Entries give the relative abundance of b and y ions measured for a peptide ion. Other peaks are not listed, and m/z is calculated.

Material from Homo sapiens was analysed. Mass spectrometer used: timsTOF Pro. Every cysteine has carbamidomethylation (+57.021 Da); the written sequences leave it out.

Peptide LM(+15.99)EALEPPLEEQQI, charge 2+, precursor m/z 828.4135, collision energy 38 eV
peak 388.219 604 "y3"
peak 390.169 521 "b3"
peak 461.206 486 "b4"
peak 517.262 361 "y4"
peak 574.291 1000 "b5"
peak 703.333 868 "b6"
peak 800.386 542 "b7"
peak 856.441 285 "y7"
peak 953.494 715 "y8"
peak 1010.523 368 "b9"
peak 1082.536 465 "y9"
peak 1139.565 382 "b10"

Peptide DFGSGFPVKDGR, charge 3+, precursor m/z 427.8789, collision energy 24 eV
peak 438.240 383 "y8++"
peak 475.262 463 "y4"
peak 510.267 652 "y10++"
peak 574.331 249 "y5"
peak 583.801 537 "y11++"
peak 671.383 1000 "y6"
peak 875.473 90 "y8"

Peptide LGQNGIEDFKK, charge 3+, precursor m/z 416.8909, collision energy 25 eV
peak 275.208 555 "y2"
peak 299.171 204 "b3"
peak 390.219 474 "y6++"
peak 413.214 759 "b4"
peak 422.276 584 "y3"
peak 470.236 869 "b5"
peak 537.303 307 "y4"
peak 551.780 869 "b10++"
peak 568.291 467 "y10++"
peak 666.346 1000 "y5"
peak 779.430 431 "y6"
peak 836.451 635 "y7"
peak 950.494 204 "y8"

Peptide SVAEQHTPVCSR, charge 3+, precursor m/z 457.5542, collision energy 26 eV
peak 262.151 359 "y2"
peak 422.182 568 "y3"
peak 428.708 114 "y7++"
peak 492.738 636 "y8++"
peak 521.250 136 "y4"
peak 557.259 373 "y9++"
peak 592.777 759 "y10++"
peak 618.303 1000 "y5"
peak 642.312 409 "y11++"
peak 719.350 477 "y6"
peak 856.409 396 "y7"

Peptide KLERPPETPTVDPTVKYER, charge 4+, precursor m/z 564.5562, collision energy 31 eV
peak 304.162 255 "y2"
peak 347.698 650 "y5++"
peak 361.221 191 "b6++"
peak 398.222 255 "y6++"
peak 425.743 207 "b7++"
peak 446.748 94 "y7++"
peak 467.225 505 "y3"
peak 476.267 235 "b8++"
peak 504.261 258 "y8++"
peak 524.793 242 "b9++"
peak 527.330 179 "b4"
peak 575.317 242 "b10++"
peak 595.320 1000 "y4"
peak 604.320 286 "y10++"
peak 652.846 189 "y11++"
peak 682.364 441 "b12++"
peak 694.388 505 "y5"
peak 781.415 161 "b14++"
peak 795.436 403 "y6"
peak 850.478 166 "b7"
peak 892.489 763 "y7"
peak 951.526 23 "b8"
peak 1007.516 204 "y8"
peak 1106.584 110 "y9"
peak 1207.632 235 "y10"
peak 1363.722 69 "b12"

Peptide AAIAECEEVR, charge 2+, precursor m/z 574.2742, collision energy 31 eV
peak 403.230 626 "y3"
peak 456.245 505 "b5"
peak 532.273 141 "y4"
peak 692.303 727 "y5"
peak 821.346 1000 "y6"
peak 874.361 565 "b8"
peak 892.383 576 "y7"
peak 973.430 232 "b9"
peak 1005.467 687 "y8"

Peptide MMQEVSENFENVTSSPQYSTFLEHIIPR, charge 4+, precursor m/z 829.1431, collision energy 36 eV
peak 385.256 331 "y3"
peak 391.147 583 "b3"
peak 498.340 1000 "y4"
peak 520.189 547 "b4"
peak 563.324 432 "y9++"
peak 619.258 626 "b5"
peak 635.399 590 "y5"
peak 688.372 892 "y11++"
peak 706.290 475 "b6"
peak 752.401 834 "y12++"
peak 764.441 273 "y6"
peak 800.928 511 "y13++"
peak 835.332 561 "b7"
peak 844.444 295 "y14++"
peak 877.525 381 "y7"
peak 887.960 906 "y15++"
peak 938.484 719 "y16++"
peak 949.375 273 "b8"
peak 988.018 834 "y17++"
peak 1024.594 309 "y8"
peak 1045.039 662 "y18++"
peak 1109.561 173 "y19++"
peak 1125.641 360 "y9"
peak 1212.674 468 "y10"
peak 1375.737 115 "y11"

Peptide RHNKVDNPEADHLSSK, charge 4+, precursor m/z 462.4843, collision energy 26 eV
peak 234.145 1000 "y2"
peak 321.177 769 "y3"
peak 408.210 871 "b3"
peak 434.261 565 "y4"
peak 492.243 556 "y9++"
peak 536.305 621 "b4"
peak 571.320 778 "y5"
peak 606.778 907 "y11++"
peak 635.374 787 "b5"
peak 638.805 796 "b11++"
peak 686.347 639 "y6"
peak 750.401 398 "b6"
peak 757.384 472 "y7"
peak 864.443 602 "b7"
peak 886.427 574 "y8"
peak 983.479 231 "y9"

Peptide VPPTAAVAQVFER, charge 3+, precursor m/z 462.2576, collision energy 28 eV
peak 451.230 632 "y3"
peak 550.298 931 "y4"
peak 707.409 1000 "b8"
peak 749.394 954 "y6"
peak 848.462 839 "y7"
peak 1188.637 529 "y11"

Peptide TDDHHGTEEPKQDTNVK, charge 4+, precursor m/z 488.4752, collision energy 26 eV
peak 447.173 589 "b8++"
peak 461.272 533 "y4"
peak 465.256 336 "y8++"
peak 576.299 542 "y5"
peak 663.248 813 "b6"
peak 673.333 907 "y12++"
peak 704.357 1000 "y6"
peak 741.863 617 "y13++"
peak 745.811 393 "b13++"
peak 796.335 888 "b14++"
peak 832.452 580 "y7"
peak 925.419 495 "y16++"
peak 929.505 804 "y8"

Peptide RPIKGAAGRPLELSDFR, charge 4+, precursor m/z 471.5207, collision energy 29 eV
peak 254.161 437 "b2"
peak 322.187 764 "y2"
peak 367.245 1000 "b3"
peak 437.214 216 "y3"
peak 454.283 789 "b9++"
peak 495.340 156 "b4"
peak 524.246 427 "y4"
peak 552.362 467 "b5"
peak 559.351 447 "b11++"
peak 595.320 809 "y10++"
peak 623.873 553 "b12++"
peak 630.838 271 "y11++"
peak 637.330 452 "y5"
peak 666.357 608 "y12++"
peak 694.436 302 "b7"
peak 694.868 603 "y13++"
peak 758.915 45 "y14++"
peak 766.373 251 "y6"
peak 879.457 201 "y7"
peak 976.510 412 "y8"

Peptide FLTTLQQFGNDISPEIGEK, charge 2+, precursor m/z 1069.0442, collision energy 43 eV
peak 333.177 663 "y3"
peak 446.261 484 "y4"
peak 463.255 312 "b4"
peak 576.339 644 "b5"
peak 672.356 1000 "y6"
peak 704.398 414 "b6"
peak 759.388 376 "y7"
peak 832.456 688 "b7"
peak 979.525 261 "b8"
peak 987.499 382 "y9"
peak 1158.564 522 "y11"
peak 1305.632 439 "y12"
peak 1378.700 338 "b12"
peak 1433.691 388 "y13"
peak 1561.749 134 "y14"

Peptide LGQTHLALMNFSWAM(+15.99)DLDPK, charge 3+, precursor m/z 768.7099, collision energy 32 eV
peak 359.193 703 "y3"
peak 472.277 279 "y4"
peak 496.231 1000 "y8++"
peak 587.304 856 "y5"
peak 613.821 423 "b11++"
peak 657.337 622 "b12++"
peak 670.303 784 "y11++"
peak 721.399 450 "b7"
peak 734.339 189 "y6"
peak 805.376 604 "y7"
peak 834.483 387 "b8"
peak 965.524 739 "b9"
peak 991.455 559 "y8"
peak 1078.487 189 "y9"
peak 1226.635 333 "b11"